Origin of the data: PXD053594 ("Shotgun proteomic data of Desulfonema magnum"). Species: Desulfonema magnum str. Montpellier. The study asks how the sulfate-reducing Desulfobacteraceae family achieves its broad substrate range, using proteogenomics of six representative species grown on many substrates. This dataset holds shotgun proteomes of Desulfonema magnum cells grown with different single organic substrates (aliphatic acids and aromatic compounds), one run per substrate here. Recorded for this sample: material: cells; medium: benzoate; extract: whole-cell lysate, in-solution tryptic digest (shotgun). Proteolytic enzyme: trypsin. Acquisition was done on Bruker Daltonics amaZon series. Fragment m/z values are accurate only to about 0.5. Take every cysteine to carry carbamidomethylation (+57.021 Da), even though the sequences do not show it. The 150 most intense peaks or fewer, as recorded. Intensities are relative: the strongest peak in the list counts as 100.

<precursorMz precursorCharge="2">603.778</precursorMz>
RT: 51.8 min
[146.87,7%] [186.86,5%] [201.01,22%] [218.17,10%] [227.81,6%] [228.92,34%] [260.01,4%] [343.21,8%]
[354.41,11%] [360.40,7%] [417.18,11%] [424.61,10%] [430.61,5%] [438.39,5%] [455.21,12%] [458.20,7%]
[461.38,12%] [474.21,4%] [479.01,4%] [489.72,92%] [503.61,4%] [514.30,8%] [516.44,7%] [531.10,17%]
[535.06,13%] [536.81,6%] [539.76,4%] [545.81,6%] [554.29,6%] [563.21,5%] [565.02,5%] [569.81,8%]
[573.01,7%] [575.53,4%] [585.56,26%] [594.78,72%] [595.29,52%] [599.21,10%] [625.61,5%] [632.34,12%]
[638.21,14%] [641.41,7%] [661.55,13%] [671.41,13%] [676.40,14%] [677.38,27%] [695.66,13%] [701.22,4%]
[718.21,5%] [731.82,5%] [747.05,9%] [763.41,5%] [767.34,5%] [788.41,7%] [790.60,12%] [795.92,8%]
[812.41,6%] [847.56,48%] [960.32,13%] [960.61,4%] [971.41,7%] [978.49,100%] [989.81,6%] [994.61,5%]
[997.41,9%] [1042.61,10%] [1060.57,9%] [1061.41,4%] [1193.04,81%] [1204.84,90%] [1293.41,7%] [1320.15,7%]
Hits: {"VEMGNTDELAK": "99%"}
Modifications: none
Intensity explained: 45%
Cleavages seen: 8 of 10
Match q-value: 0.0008
Protein: Methyl-accepting chemotaxis protein signailing-domain containing protein (dnm_040700, A0A975BN90)
Protein positions: 19-29
Neutral mass: 1205.541 Da
Explained peaks: 201.01 (a2 or y2-NH3); 218.17 (y2); 228.92 (b2); 417.18 (b4); 424.61 (y8 2+); 489.72 (y9 2+); 514.30 (b5-NH3); 531.10 (b5); 554.29 (y10 2+); 575.53 (y5); 594.78 (prec-H2O 2+); 632.34 (b6); 676.40 (y6); 790.60 (y7); 847.56 (y8); 960.61 (y9-H2O); 971.41 (b9-H2O); 978.49 (y9); 1042.61 (b10-H2O); 1060.57 (b10); 1061.41 (b10 M+1)